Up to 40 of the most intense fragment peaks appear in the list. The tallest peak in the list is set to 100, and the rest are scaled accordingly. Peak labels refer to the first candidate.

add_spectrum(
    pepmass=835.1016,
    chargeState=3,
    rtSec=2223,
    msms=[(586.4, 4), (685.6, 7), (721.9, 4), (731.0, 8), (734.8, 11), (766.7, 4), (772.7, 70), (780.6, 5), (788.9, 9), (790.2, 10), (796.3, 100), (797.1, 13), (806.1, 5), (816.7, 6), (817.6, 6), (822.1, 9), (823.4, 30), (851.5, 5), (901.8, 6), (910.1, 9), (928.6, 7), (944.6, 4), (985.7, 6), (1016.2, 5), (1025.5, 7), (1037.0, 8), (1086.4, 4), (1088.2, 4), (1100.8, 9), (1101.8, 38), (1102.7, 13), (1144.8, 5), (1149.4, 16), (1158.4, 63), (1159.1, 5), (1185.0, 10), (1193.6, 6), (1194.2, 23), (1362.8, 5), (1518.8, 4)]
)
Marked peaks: 586.4 b5 | 685.6 b6 | 731.0 y14^2 | 780.6 y15^2 | 788.9 b16^2 | 822.1 y16-18^2 | 910.1 y18^2 | 928.6 y8 | 944.6 b9 | 985.7 y9 | 1016.2 y20^2 | 1037.0 b20^2 | 1100.8 b11 | 1101.8 b21^2 | 1149.4 b22-18^2 | 1158.4 b22^2 | 1185.0 b23-18^2 | 1362.8 b13 | 1518.8 b15
Top hit: TIEELVGTTVGYVGVGPDREELAV (confidence 99%)
Mods: none; Monoisotopic mass: 2502.2853 Da; Explained intensity: 40%; Bonds covered: 12 of 23; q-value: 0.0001; Protein: Adenylosuccinate synthetase (purA, A0AAC9QTB4); Protein positions: 398-421; Precursor neutral mass: 2502.283 Da

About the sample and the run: The sample under study is from Eubacterium limosum. Sample conditions: strain: ATCC 8486; genome: CP019962.1; material: cells; treatment: gamma-butyrobetaine as growth substrate; dose: 50 mM; medium: defined anaerobic low salt medium. Digest: trypsin. MS used: Orbitrap Fusion. Fragment m/z values are accurate only to about 0.5.